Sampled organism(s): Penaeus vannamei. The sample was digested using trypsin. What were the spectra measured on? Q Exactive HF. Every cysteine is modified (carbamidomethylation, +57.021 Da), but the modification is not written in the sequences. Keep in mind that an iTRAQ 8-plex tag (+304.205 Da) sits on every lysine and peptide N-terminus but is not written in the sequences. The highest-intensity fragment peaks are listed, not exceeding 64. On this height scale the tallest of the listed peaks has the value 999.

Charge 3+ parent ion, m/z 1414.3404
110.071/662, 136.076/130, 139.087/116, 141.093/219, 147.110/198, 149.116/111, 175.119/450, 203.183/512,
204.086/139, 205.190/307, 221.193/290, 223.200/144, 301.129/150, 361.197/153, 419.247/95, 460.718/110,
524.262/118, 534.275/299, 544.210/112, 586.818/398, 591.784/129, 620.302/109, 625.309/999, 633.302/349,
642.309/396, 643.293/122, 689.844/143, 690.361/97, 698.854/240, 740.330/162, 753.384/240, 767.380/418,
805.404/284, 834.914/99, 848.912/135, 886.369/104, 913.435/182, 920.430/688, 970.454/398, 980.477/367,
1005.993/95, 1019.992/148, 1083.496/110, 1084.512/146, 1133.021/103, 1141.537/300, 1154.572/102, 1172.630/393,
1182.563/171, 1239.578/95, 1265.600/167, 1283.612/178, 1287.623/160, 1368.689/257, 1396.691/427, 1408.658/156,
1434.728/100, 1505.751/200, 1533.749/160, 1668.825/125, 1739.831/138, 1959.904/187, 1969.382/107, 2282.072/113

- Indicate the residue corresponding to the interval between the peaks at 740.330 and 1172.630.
  The residue matching the gap of 432.300 is lysine (K) with an iTRAQ 8-plex tag, residue mass 432.300.

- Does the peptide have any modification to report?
  No, nothing to report.

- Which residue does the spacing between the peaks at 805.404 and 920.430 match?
  Observed difference: 115.026. Matching residue: aspartate (D). Residue mass: 115.027.

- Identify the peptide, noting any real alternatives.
  1. NDRDDYVTIHYENVQDGYAYAFDKDTYWR, 0.99

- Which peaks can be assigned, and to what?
  110.071 = H immonium; 136.076 = Y immonium; 175.119 = y1+; 301.129 = internal-HY; 361.197 = y2+; 460.718 = b5++; 524.262 = y3+; 534.275 = b2+; 544.210 = internal-HYEN; 586.818 = y6++; 591.784 = b7++; 625.309 = y4+; 633.302 = b8-H2O++; 642.309 = b8++; 689.844 = b9-H2O++; 698.854 = b9++; 740.330 = y5+; 753.384 = y9++; 767.380 = b10++; 805.404 = b4+; 834.914 = y10++; 848.912 = b11++; 913.435 = b12++; 920.430 = b5+; 970.454 = b13++; 980.477 = y13++; 1019.992 = b14++; 1083.496 = b6+; 1133.021 = b16-NH3++; 1141.537 = b16++; 1154.572 = a7+; 1172.630 = y6+; 1182.563 = b7+; 1265.600 = b8-H2O+; 1283.612 = b8+; 1396.691 = b9+; 1408.658 = precursor-NH3+++; 1434.728 = y8+; 1505.751 = y9+; 1533.749 = b10+; 1668.825 = y10+; 2282.072 = b16+

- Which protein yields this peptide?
  Metalloendopeptidase (C7M84_020532, A0A3R7QAF3), residues 166 to 194.

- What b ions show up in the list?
  b2, b4, b5, b6, b7, b8, b9, b10, b11, b12, b13, b14 and b16.

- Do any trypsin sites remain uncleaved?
  Yes, 2; the enzyme did not cut after R3 and K24.